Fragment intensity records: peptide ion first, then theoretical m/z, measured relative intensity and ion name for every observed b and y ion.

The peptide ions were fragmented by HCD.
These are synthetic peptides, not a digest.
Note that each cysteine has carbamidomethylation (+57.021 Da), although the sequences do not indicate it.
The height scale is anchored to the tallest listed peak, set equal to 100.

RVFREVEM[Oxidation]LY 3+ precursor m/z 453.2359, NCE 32
<pre>
182.081 <34%> "y1";
295.165 <3%> "y2";
344.698 <6%> "b5++";
394.232 <15%> "b6++";
458.754 <100%> "b7++";
532.271 <54%> "b8++";
588.813 <4%> "b9++"
</pre>

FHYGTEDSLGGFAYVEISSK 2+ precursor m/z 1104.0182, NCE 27
<pre>
147.113 <6%> "y1";
234.145 <9%> "y2";
285.135 <100%> "b2";
321.177 <30%> "y3";
434.261 <14%> "y4";
448.198 <39%> "b3";
563.304 <29%> "y5";
606.267 <9%> "b5";
662.372 <12%> "y6";
735.310 <10%> "b6";
773.336 <6%> "b14++";
825.435 <6%> "y7";
850.337 <16%> "b7";
887.391 <7%> "b16++";
896.472 <11%> "y8";
937.369 <10%> "b8";
961.955 <18%> "y18++";
1030.484 <33%> "y19++";
1050.453 <20%> "b9";
1100.562 <9%> "y10";
1157.584 <45%> "y11";
1270.668 <12%> "y12";
1311.564 <15%> "b12";
1357.700 <22%> "y13";
1382.601 <13%> "b13";
1472.727 <16%> "y14";
1545.664 <13%> "b14";
1601.769 <11%> "y15";
1644.733 <17%> "b15";
1702.817 <8%> "y16";
1759.839 <33%> "y17";
1773.776 <12%> "b16";
1886.859 <13%> "b17";
1922.902 <43%> "y18"
</pre>

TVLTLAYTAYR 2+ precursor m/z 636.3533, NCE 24
<pre>
175.119 <5%> "y1";
201.123 <82%> "b2";
314.207 <24%> "b3";
338.182 <8%> "y2";
409.219 <10%> "y3";
415.255 <21%> "b4";
429.229 <3%> "y7++";
479.753 <2%> "y8++";
510.267 <17%> "y4";
528.339 <5%> "b5";
536.295 <15%> "y9++";
599.376 <5%> "b6";
673.330 <59%> "y5";
744.367 <100%> "y6";
762.440 <1%> "b7";
857.452 <58%> "y7";
934.524 <1%> "b9";
958.499 <83%> "y8";
1071.583 <95%> "y9";
1170.652 <1%> "y10"
</pre>